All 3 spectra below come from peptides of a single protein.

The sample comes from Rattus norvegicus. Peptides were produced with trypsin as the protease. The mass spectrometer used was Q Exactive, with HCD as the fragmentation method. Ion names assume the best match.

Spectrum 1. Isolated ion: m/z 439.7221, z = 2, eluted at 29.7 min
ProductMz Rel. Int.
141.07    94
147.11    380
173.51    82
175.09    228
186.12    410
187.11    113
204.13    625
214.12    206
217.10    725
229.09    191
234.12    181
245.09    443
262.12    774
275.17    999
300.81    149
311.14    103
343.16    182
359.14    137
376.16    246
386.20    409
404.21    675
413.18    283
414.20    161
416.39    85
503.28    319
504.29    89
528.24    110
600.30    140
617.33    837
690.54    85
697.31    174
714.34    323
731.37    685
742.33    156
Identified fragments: y(1)+ +K at 147.11; y(2)+ +G at 204.13; y(3)+ +A at 275.17; y(4)+ +E at 404.21; y(5)+ +V at 503.28; y(6)+ +N at 617.33; y(7)+ +N at 731.37; b(2)+ +FN at 262.12; b(3)+ +N at 376.16; y(2)-H2O+ at 186.12; y(2)-NH3+ at 187.11; y(4)-H2O+ at 386.20; y(6)-NH3+ at 600.30; y(7)-NH3+ at 714.34; b(2)-NH3+ at 245.09; b(3)-NH3+ at 359.14; a(2)+ at 234.12; internal NV at 214.12; internal NN at 229.09; internal NVE at 343.16; internal NVEA at 414.20
Rank 1: FNNVEAGK
Match confidence: near certain

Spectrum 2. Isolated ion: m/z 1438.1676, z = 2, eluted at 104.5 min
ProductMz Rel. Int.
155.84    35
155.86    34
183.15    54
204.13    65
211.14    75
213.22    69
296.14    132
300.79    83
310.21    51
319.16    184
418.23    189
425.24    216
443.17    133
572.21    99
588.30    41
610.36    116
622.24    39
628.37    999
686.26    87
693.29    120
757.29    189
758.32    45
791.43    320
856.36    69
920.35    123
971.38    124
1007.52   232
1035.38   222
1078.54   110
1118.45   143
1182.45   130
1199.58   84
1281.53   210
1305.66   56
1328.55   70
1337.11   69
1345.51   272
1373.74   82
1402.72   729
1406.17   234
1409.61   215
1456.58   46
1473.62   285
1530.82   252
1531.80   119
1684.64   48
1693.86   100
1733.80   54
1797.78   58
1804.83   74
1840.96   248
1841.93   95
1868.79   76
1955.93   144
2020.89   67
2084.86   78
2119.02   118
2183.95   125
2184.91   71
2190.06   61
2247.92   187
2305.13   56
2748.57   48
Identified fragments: y(2)+ +GK at 204.13; y(3)+ +D at 319.16; y(4)+ +V at 418.23; y(6)+ +PL at 628.37; y(7)+ +Y at 791.43; y(9)+ +SE at 1007.52; y(10)+ +A at 1078.54; y(12)+ +NL at 1305.66; y(13)+ +P at 1402.72; y(14)+ +K at 1530.82; y(15)+ +Y at 1693.86; y(16)+ +F at 1840.96; y(18)+ +YD at 2119.02; y(19)+ +A at 2190.06; b(3)+ +GTH at 296.14; b(4)+ +M(ox) at 443.17; b(5)+ +E at 572.21; b(6)+ +N at 686.26; b(7)+ +A at 757.29; b(8)+ +Y at 920.35; b(9)+ +D at 1035.38; b(10)+ +F at 1182.45; b(11)+ +Y at 1345.51; b(12)+ +K at 1473.62; b(15)+ +PNL at 1797.78; b(16)+ +A at 1868.79; b(18)+ +SE at 2084.86; b(19)+ +Y at 2247.92; y(6)-H2O+ at 610.36; b(7)-CH4SO+ at 693.29; b(8)-CH4SO+ at 856.36; b(9)-CH4SO+ at 971.38; b(10)-CH4SO+ at 1118.45; b(12)-CH4SO+ at 1409.61; b(12)-NH3+ at 1456.58; b(15)-CH4SO+ at 1733.80; b(16)-CH4SO+ at 1804.83; b(18)-CH4SO+ at 2020.89; b(19)-CH4SO+ at 2183.95; internal PL-CO at 183.15; internal PL at 211.14; internal PLV at 310.21; internal PLVD at 425.24
Rank 1: GTHM(ox)ENAYDFYKPNLASEYPLVDGK
Match confidence: near certain

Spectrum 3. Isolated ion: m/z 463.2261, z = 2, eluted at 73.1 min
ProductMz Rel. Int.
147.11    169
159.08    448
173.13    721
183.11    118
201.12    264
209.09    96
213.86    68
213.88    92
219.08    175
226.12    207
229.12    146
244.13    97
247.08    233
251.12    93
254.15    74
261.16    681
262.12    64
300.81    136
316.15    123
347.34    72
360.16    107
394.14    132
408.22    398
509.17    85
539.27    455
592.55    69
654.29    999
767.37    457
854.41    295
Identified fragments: y(1)+ +K at 147.11; y(2)+ +N at 261.16; y(3)+ +F at 408.22; y(4)+ +M at 539.27; y(5)+ +D at 654.29; y(6)+ +L at 767.37; y(7)+ +S at 854.41; b(2)+ +AS at 159.08; y(2)-NH3+ at 244.13; b(3)-H2O+ at 254.15; internal SL-CO at 173.13; internal SL-H2O at 183.11; internal SL at 201.12; internal DM-CO at 219.08; internal LD at 229.12; internal DM at 247.08; internal FN at 262.12; internal SLD at 316.15; internal LDM at 360.16; internal DMF at 394.14
Rank 1: ASLDMFNK
Match confidence: near certain

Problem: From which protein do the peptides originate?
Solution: Hydroxymethylglutaryl-CoA synthase, mitochondrial (Hmgcs2, P22791).

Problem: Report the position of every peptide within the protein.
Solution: FNNVEAGK (76-83), GTHMENAYDFYKPNLASEYPLVDGK (232-256), ASLDMFNK (359-366).

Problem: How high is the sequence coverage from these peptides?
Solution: 41 of 508 residues; coverage 8%.